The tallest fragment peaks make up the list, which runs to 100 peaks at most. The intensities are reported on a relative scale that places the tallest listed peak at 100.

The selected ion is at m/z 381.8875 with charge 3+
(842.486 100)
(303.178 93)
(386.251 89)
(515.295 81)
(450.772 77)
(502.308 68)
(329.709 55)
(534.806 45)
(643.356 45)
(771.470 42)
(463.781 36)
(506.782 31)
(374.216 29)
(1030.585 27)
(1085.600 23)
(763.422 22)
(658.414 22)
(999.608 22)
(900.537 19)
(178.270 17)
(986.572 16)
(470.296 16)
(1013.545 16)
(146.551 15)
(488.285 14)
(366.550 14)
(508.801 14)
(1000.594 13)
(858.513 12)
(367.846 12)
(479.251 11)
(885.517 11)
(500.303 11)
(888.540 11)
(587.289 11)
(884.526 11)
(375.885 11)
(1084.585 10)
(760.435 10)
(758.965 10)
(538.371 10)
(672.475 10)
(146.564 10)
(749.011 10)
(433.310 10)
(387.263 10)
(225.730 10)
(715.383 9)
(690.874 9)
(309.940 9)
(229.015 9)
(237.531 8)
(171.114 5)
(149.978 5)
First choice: ERAKRLEEI
Confidence: firm
PTMs: none
Chemical formula: C48H86N16O16
Calculated mass: 1142.6408 Da
Precursor mass error: -0.1 ppm
Intensity explained: 56%
Source protein: Eukaryotic translation initiation factor 3 subunit A (EIF3A, Q14152)
Residues: 699-707
Precursor neutral mass: 1142.641 Da
Peaks accounted for: 858.513 (y7); 643.356 (z5); 842.486 (z7); 506.782 (b8++); 303.178 (c2); 374.216 (c3); 502.308 (c4); 658.414 (c5); 329.709 (c5++); 386.251 (c6++); 900.537 (c7); 450.772 (c7++); 515.295 (c8++); 375.885 (precursor-H2O+++)

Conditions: The sample was prepared from Homo sapiens. Conditions of this sample: clinical group: acute myeloid leukemia; extract: HLA-bound peptides (immunoprecipitation). Enzyme field: none; sample not digested. For these spectra the fragmentation method was EThcD.